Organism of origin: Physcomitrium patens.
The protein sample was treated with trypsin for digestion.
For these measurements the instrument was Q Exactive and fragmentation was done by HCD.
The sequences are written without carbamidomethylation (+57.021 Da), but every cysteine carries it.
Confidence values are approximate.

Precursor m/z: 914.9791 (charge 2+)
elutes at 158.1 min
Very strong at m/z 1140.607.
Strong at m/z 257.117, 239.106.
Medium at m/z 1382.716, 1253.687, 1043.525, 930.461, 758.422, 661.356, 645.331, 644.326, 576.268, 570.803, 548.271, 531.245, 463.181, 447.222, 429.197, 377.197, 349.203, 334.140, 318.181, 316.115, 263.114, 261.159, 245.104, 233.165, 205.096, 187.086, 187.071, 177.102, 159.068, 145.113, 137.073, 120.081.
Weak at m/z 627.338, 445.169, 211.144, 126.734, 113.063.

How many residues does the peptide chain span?
17 amino acid residues.

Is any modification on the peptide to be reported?
None to report.

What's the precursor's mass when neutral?
(m/z − 1.00728) × 2 = 1827.944 Da.

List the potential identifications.
  IFGEELPLGDLPSQSAR [99%]

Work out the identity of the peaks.
- 548.271: y5
- 645.331: y6
- 758.422: y7
- 930.461: y9
- 1140.607: y11
- 570.803: y11 2+
- 1253.687: y12
- 627.338: y12 2+
- 1382.716: y13
- 261.159: b2
- 318.181: b3
- 447.222: b4
- 576.268: b5
- 531.245: y5-NH3
- 233.165: a2
- 177.102: internal-FG-CO
- 187.071: internal-GE
- 205.096: internal-FG
- 211.144: internal-LP
- 316.115: internal-GEE
- 334.140: internal-FGE
- 429.197: internal-GEEL
- 463.181: internal-FGEE
- 120.081: imm F

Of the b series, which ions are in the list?
b2, b3, b4 and b5.

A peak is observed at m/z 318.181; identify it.
Peak at m/z 318.181, assigned b3: the first 3 residues (IFG), charge 1+.